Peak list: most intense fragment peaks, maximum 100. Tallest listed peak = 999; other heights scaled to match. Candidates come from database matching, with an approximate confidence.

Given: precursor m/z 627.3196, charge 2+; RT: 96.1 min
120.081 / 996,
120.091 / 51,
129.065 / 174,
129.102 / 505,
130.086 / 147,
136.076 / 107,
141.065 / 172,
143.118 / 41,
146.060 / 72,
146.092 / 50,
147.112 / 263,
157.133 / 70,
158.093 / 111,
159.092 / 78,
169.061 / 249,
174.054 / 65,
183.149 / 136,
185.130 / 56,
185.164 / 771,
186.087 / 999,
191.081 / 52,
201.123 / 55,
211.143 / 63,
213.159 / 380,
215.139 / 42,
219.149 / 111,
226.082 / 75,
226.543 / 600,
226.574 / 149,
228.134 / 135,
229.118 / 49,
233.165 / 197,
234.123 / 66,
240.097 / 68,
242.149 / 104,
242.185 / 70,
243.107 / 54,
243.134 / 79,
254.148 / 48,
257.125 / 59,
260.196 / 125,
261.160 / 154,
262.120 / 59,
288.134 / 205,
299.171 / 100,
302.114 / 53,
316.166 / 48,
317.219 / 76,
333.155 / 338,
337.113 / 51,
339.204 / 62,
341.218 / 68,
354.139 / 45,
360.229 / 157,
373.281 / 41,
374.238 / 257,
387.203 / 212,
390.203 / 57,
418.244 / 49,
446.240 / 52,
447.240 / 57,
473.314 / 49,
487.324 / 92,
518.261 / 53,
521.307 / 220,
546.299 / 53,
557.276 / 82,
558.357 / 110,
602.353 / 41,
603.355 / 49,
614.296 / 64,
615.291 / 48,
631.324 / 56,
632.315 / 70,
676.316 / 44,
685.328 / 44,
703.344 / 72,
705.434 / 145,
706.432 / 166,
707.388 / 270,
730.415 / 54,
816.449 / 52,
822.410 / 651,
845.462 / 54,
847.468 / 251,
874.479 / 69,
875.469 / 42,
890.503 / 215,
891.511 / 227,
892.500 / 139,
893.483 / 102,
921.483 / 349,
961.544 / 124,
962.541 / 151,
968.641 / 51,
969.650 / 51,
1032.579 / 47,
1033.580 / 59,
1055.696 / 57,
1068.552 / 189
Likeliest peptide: ANFVDWFGGLK
ID confidence: very strong
Other candidates: none
PTMs: none
Elemental formula: C61H84N14O15
Theoretical neutral mass: 1252.6241 Da
Matched intensity: 43%
Bond coverage: 9 of 10
Measured neutral mass: 1252.625 Da
Order not shown by the fragments: A1-N2
Peaks accounted for:
147.112  y1+
260.196  y2+
317.219  y3+
374.238  y4+
521.307  y5+
261.160  y5++
707.388  y6+
822.410  y7+
921.483  y8+
1068.552  y9+
186.087  b2+
333.155  b3+
129.102  y1-H2O+
130.086  y1-NH3+
242.185  y2-H2O+
169.061  b2-NH3+
158.093  a2+
228.134  int. GGL
262.120  int. FGG
120.081  imm F
159.092  imm W

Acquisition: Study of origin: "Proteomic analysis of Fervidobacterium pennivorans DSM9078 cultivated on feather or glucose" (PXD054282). Species of origin: Fervidobacterium pennivorans DSM 9078. The study asks which enzymes the thermophilic anaerobe Fervidobacterium pennivorans DSM 9078 uses to degrade chicken feather keratin. Cells were grown with feather or glucose as the sole carbon source, and both the cellular proteome and the exoproteome were analysed by label-free shotgun proteomics. Experimental condition: strain: DSM 9078; genome: CP003260. The protein sample was treated with trypsin for digestion. The mass spectrometer used for acquisition was Orbitrap Exploris 480.